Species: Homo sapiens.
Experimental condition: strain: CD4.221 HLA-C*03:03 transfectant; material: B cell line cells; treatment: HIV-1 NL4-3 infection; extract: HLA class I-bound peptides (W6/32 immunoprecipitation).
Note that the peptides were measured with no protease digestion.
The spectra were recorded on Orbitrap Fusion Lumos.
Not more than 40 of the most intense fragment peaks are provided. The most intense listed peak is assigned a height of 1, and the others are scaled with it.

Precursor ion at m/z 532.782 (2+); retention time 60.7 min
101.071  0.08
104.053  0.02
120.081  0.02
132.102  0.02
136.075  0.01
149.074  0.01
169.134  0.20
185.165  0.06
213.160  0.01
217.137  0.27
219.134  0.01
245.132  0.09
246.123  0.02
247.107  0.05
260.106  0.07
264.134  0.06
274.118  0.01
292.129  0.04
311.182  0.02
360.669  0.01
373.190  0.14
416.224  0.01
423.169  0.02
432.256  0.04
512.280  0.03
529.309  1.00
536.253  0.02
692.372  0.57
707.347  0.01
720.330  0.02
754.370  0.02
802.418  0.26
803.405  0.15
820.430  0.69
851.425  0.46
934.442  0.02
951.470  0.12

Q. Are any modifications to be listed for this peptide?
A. No.

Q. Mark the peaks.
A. [(101.07, "imm Q"), (104.05, "imm M"), (132.10, "y1"), (136.08, "imm Y"), (217.14, "a2"), (219.13, "y2"), (245.13, "b2"), (260.11, "internal MQ"), (264.13, "internal QY-CO"), (292.13, "internal QY"), (311.18, "internal PGR"), (373.19, "b3"), (423.17, "internal MQY"), (432.26, "y4"), (512.28, "y5-NH3"), (529.31, "y5"), (536.25, "b4"), (692.37, "y6"), (802.42, "y7-H2O"), (803.41, "y7-NH3"), (820.43, "y7"), (934.44, "y8-NH3"), (951.47, "y8")]

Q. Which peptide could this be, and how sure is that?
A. LMQYPGRSL 0.99

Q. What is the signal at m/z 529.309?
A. m/z 529.309 corresponds to y5, i.e. the last 5 residues (PGRSL), charge 1+.

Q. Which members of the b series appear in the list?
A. b2, b3 and b4.